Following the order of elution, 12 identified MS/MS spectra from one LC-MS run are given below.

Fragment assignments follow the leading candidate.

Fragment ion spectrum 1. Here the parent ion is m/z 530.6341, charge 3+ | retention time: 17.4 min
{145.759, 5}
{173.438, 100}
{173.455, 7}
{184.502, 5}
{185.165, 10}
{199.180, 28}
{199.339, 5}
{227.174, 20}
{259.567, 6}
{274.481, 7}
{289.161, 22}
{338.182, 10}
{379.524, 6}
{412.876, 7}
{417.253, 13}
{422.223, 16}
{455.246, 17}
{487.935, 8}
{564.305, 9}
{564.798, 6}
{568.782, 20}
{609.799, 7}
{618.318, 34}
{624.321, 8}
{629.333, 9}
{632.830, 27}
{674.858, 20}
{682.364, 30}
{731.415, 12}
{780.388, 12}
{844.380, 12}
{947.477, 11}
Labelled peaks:
- 199.18: a2
- 227.17: b2
- 417.25: y3
- 422.22: y10^3+
- 455.25: y11^3+
- 564.31: y9^2+
- 624.32: y10-NH3^2+
- 629.33: y5
- 632.83: y10^2+
- 682.36: y11^2+
Peptide call: LIVHENVRPDNRK
Confidence in the match: 90%
Chemical formula: C68H116N24O20; Theoretical neutral mass: 1588.8798 Da; Bonds covered: 5 of 12; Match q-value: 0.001; Precursor neutral mass: 1588.880 Da

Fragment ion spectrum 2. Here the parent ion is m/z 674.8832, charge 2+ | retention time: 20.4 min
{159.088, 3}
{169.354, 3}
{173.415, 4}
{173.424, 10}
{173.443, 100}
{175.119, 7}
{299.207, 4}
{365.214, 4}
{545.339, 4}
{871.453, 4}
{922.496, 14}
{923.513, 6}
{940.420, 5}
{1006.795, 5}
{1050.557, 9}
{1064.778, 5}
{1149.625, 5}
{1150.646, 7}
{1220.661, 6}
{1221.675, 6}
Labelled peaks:
- 175.12: y1
- 299.21: b3
- 545.34: y4
- 922.50: y7
- 1050.56: y8
- 1149.63: y9
- 1220.66: y10
- 1221.68: y10 isotope
Peptide call: KAVQTFEKLER
Confidence in the match: 99%
Chemical formula: C60H101N17O18; Theoretical neutral mass: 1347.7510 Da; Bonds covered: 6 of 10; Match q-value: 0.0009; Precursor neutral mass: 1347.752 Da

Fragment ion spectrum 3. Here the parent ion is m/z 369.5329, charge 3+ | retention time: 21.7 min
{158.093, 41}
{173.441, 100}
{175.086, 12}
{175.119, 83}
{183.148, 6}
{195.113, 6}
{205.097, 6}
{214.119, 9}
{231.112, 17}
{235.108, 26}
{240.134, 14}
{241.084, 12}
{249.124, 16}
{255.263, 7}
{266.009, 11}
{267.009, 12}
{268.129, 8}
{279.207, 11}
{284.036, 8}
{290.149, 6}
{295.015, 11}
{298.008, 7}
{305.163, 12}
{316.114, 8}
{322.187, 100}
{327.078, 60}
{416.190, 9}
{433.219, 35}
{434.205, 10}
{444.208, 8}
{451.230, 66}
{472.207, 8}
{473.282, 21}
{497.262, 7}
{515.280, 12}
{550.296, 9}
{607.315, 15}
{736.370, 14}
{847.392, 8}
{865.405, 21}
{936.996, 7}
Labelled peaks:
- 158.09: y1-NH3
- 175.12: y1
- 305.16: y2-NH3
- 316.11: internal EEG
- 322.19: y2
- 433.22: y3-H2O
- 434.21: y3-NH3
- 444.21: internal KEEG
- 451.23: y3
- 497.26: y8^2+
- 550.30: y4
- 607.32: y5
- 736.37: y6
- 847.39: y7-H2O
- 865.41: y7
Peptide call: IKEEGVEFR
Confidence in the match: 99%
Chemical formula: C49H79N13O16; Theoretical neutral mass: 1105.5768 Da; Bonds covered: 8 of 8; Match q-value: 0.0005; Precursor neutral mass: 1105.577 Da

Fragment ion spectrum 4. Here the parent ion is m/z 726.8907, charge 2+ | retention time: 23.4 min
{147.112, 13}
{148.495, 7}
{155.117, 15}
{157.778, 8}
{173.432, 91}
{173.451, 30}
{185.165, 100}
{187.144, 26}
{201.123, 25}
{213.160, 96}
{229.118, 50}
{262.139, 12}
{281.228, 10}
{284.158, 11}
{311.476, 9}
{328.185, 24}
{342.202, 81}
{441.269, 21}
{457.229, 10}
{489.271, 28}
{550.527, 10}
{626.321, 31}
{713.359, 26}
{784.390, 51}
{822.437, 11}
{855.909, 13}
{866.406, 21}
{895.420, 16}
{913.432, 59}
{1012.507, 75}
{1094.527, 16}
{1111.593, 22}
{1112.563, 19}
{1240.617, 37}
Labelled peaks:
- 147.11: y1
- 185.17: a2
- 201.12: internal VE-CO
- 213.16: b2
- 229.12: internal VE
- 262.14: y2
- 328.19: internal VEV
- 342.20: b3
- 441.27: b4
- 457.23: y8^2+
- 489.27: y4
- 626.32: y5
- 713.36: y6
- 784.39: y7
- 895.42: y8-H2O
- 913.43: y8
- 1012.51: y9
- 1094.53: y10-NH3
- 1111.59: y10
- 1240.62: y11
Peptide call: IVEVVEASHNLDK
Confidence in the match: 99%
Chemical formula: C63H105N17O22; Theoretical neutral mass: 1451.7620 Da; Bonds covered: 10 of 12; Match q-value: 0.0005; Precursor neutral mass: 1451.767 Da

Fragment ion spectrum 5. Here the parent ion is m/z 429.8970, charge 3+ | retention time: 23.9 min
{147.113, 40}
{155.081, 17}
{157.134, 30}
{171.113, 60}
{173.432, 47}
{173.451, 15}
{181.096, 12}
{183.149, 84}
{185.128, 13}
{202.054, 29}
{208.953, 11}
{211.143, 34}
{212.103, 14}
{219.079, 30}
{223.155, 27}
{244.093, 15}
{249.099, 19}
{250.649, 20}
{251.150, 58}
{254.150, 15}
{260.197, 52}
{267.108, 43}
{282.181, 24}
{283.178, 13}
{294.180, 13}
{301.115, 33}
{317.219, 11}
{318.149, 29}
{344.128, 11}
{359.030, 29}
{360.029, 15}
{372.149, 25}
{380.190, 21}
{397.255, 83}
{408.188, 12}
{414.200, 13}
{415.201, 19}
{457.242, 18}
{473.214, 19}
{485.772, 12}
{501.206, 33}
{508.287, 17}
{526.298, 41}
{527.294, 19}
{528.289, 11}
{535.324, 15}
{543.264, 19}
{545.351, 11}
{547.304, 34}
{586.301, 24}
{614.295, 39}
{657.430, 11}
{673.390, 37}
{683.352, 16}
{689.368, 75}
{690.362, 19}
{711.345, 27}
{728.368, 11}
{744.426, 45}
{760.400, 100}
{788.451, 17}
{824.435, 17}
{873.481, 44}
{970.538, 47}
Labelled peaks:
- 147.11: y1
- 171.11: b2
- 254.15: b3-CH4SO
- 260.20: y2
- 282.18: internal PLA
- 318.15: b3
- 380.19: internal EHL
- 397.26: y3
- 415.20: b4
- 485.77: y8^2+
- 501.21: internal AYEH
- 508.29: y4-H2O
- 526.30: y4
- 528.29: b5
- 535.32: b6-CH4SO
- 586.30: y10-NH3^2+
- 689.37: y5
- 711.35: internal PLAYEH
- 760.40: y6
- 873.48: y7
- 970.54: y8
Peptide call: VAM(ox)PLAYEHLK
Confidence in the match: 99%
Chemical formula: C59H94N14O16S; Theoretical neutral mass: 1286.6693 Da; Bonds covered: 9 of 10; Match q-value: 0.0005; Precursor neutral mass: 1286.669 Da

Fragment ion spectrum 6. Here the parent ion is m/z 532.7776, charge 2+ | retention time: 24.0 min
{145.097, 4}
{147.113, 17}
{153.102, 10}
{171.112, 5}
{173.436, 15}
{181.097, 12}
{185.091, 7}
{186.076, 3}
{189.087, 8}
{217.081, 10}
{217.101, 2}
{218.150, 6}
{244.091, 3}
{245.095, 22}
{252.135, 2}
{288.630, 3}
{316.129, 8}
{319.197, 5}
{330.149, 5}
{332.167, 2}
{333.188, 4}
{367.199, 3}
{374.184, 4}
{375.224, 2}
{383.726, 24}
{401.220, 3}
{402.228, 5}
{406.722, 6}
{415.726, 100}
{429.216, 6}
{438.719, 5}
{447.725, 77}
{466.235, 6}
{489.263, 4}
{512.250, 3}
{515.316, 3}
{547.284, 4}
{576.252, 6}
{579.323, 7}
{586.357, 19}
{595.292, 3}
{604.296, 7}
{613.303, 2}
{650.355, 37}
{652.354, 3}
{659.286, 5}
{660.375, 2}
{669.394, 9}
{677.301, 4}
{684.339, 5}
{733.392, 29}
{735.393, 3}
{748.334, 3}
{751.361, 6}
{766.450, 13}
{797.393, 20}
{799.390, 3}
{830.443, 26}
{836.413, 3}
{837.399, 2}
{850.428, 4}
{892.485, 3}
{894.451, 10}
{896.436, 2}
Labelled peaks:
- 147.11: y1
- 153.10: b2-H2O
- 171.11: b2
- 218.15: y2
- 319.20: y3
- 415.73: y8-CH4SO^2+
- 429.22: internal IPM(ox)A
- 438.72: y8-H2O^2+
- 447.73: y8^2+
- 466.24: y4
- 515.32: y5-CH4SO
- 576.25: internal PM(ox)ALM(ox)
- 579.32: y5
- 586.36: y6-CH4SO
- 650.36: y6
- 677.30: internal PM(ox)ALM(ox)T
- 733.39: y7-CH4SO
- 797.39: y7
- 830.44: y8-CH4SO
- 894.45: y8
Peptide call: GIPM(ox)ALM(ox)TAK
Confidence in the match: 99%
Chemical formula: C45H81N11O14S2; Theoretical neutral mass: 1063.5406 Da; Bonds covered: 8 of 9; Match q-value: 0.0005; Precursor neutral mass: 1063.541 Da

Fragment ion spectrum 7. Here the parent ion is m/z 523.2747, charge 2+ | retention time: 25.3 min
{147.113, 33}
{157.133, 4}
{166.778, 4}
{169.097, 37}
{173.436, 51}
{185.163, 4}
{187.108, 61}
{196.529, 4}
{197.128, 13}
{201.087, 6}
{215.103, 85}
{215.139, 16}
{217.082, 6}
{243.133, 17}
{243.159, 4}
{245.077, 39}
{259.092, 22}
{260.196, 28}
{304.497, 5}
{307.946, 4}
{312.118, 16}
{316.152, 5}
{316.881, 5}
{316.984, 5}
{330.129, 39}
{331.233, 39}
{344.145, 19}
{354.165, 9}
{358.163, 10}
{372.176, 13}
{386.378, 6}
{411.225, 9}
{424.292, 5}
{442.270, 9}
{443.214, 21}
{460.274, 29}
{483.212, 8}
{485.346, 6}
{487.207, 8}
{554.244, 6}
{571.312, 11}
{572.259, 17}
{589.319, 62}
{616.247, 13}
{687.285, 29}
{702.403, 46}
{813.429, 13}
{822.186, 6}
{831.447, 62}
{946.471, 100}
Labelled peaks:
- 147.11: y1
- 187.11: a2
- 201.09: internal EA
- 215.10: b2
- 215.14: internal EI-CO
- 217.08: internal DE-CO
- 243.13: internal EI
- 245.08: internal DE
- 259.09: internal EE
- 260.20: y2
- 312.12: internal EEA-H2O
- 316.15: a3
- 330.13: internal EEA
- 331.23: y3
- 344.15: b3
- 354.17: internal EIE-H2O
- 358.16: internal DEI
- 372.18: internal EIE
- 442.27: y4-H2O
- 443.21: internal IEEA
- 460.27: y4
- 571.31: y5-H2O
- 589.32: y5
- 702.40: y6
- 813.43: y7-H2O
- 831.45: y7
- 946.47: y8
Peptide call: VDEIEEAIK
Confidence in the match: 99%
Chemical formula: C45H76N10O18; Theoretical neutral mass: 1044.5339 Da; Bonds covered: 8 of 8; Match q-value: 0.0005; Precursor neutral mass: 1044.535 Da

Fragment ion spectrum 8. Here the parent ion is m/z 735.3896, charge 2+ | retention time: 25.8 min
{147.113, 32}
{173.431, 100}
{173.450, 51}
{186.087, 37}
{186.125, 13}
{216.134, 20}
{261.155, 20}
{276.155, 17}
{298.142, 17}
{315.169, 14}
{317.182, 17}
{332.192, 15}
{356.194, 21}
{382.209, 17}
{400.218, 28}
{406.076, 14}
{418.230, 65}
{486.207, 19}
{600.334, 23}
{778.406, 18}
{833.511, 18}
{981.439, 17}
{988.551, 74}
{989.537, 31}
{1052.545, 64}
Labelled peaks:
- 147.11: y1
- 261.16: y2
- 315.17: y3-NH3
- 317.18: b3
- 332.19: y3
- 400.22: b4-H2O
- 418.23: b4
- 778.41: y7-CH4SO
- 988.55: y9-CH4SO
- 1052.55: y9
Peptide call: TSKTPLSM(ox)YLANK
Confidence in the match: 90%
Chemical formula: C64H108N16O21S; Theoretical neutral mass: 1468.7596 Da; Bonds covered: 5 of 12; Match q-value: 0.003; Precursor neutral mass: 1468.765 Da

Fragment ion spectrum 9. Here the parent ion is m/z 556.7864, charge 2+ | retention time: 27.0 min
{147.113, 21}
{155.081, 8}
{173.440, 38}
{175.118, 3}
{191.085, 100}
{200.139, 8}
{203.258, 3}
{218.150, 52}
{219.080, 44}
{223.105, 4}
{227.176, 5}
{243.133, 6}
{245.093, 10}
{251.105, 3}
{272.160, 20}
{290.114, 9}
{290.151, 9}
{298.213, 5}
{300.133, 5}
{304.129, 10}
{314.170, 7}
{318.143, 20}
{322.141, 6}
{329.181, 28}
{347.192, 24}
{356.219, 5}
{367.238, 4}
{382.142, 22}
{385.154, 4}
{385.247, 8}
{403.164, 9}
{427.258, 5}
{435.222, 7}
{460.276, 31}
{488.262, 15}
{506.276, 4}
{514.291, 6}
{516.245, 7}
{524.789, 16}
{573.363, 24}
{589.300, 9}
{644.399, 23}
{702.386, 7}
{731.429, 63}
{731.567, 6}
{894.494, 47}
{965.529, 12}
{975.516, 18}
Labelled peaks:
- 147.11: y1
- 155.08: b2-CH4SO
- 191.09: a2
- 200.14: y2-H2O
- 218.15: y2
- 219.08: b2
- 227.18: internal LL
- 243.13: internal LE
- 251.11: internal YS
- 272.16: internal SAL
- 298.21: internal ALL
- 304.13: internal AYS-H2O
- 314.17: internal LEA
- 318.14: b3-CH4SO
- 322.14: internal AYS
- 329.18: y3-H2O
- 347.19: y3
- 356.22: internal LLE
- 382.14: b3
- 385.25: internal SALL
- 427.26: internal ALLE
- 435.22: internal YSAL
- 460.28: y4
- 524.79: p-CH4SO^2+
- 573.36: y5
- 589.30: b6-CH4SO
- 644.40: y6
- 702.39: b7-CH4SO
- 731.43: y7
- 894.49: y8
- 965.53: y9
Peptide call: M(ox)AYSALLEAK
Confidence in the match: 99%
Chemical formula: C49H81N11O16S; Theoretical neutral mass: 1111.5583 Da; Bonds covered: 9 of 9; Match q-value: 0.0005; Precursor neutral mass: 1111.558 Da

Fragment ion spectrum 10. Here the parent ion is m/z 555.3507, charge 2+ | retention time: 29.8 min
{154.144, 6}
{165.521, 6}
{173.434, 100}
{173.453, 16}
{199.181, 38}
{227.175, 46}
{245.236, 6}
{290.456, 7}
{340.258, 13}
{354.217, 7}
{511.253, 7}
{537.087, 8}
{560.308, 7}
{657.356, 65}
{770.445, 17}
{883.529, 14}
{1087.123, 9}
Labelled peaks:
- 199.18: a2
- 227.18: b2
- 340.26: b3
- 511.25: internal PQGVE
- 560.31: y5
- 657.36: y6
- 770.45: y7
- 883.53: y8
Peptide call: ILILPQGVEK
Confidence in the match: 90%
Chemical formula: C52H92N12O14; Theoretical neutral mass: 1108.6856 Da; Bonds covered: 4 of 9; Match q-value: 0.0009; Precursor neutral mass: 1108.687 Da

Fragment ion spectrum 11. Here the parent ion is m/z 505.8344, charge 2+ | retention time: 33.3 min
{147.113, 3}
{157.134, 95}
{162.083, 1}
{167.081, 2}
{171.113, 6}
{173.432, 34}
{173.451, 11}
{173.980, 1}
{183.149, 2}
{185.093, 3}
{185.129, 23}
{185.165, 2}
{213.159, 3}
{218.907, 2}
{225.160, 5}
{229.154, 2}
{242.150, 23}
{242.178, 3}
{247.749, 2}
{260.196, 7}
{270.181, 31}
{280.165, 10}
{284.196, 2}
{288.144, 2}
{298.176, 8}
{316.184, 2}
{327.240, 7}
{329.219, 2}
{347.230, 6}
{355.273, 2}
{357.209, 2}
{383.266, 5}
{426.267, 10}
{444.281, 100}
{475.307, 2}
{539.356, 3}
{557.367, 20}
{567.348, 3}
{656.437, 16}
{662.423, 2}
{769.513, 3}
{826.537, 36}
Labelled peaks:
- 147.11: y1
- 157.13: a2
- 167.08: internal PS-H2O
- 171.11: internal IG
- 185.09: internal PS
- 185.13: b2
- 185.17: internal LV-CO
- 213.16: internal LV
- 242.15: b3
- 260.20: y2
- 270.18: y5-H2O^2+
- 280.17: internal IPS-H2O
- 284.20: internal IGL
- 298.18: internal IPS
- 329.22: y3-H2O
- 347.23: y3
- 383.27: internal IGLV
- 426.27: y4-H2O
- 444.28: y4
- 539.36: y5-H2O
- 557.37: y5
- 656.44: y6
- 769.51: y7
- 826.54: y8
Peptide call: AIGLVIPSLK
Confidence in the match: 99%
Chemical formula: C48H87N11O12; Theoretical neutral mass: 1009.6536 Da; Bonds covered: 8 of 9; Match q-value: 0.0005; Precursor neutral mass: 1009.654 Da

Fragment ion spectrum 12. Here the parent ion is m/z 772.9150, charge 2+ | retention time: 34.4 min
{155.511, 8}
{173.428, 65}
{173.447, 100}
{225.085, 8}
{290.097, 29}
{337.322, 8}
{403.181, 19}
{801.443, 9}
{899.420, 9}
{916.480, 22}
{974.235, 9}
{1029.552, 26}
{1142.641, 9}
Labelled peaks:
- 290.10: b3
- 403.18: b4
- 801.44: y7
- 1029.55: y9
- 1142.64: y10
Peptide call: SSDIILDGIEDLVR
Confidence in the match: 90%
Chemical formula: C66H113N17O25; Theoretical neutral mass: 1543.8094 Da; Bonds covered: 4 of 13; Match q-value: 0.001; Precursor neutral mass: 1543.815 Da

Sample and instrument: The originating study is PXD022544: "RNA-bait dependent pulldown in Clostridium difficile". organism=Clostridioides difficile 630. Bait RNAs coupled to adaptor-biotin streptavidin Dynabeads M-270; lysate applied, washed, eluted with LDS sample buffer; LC-MS/MS on Orbitrap Fusion. Sample details: strain: 630; material: cell lysate; extract: RNA-bait pull-down eluate (streptavidin beads). Cleaved with trypsin. MS instrument: Orbitrap Fusion | fragmentation: HCD.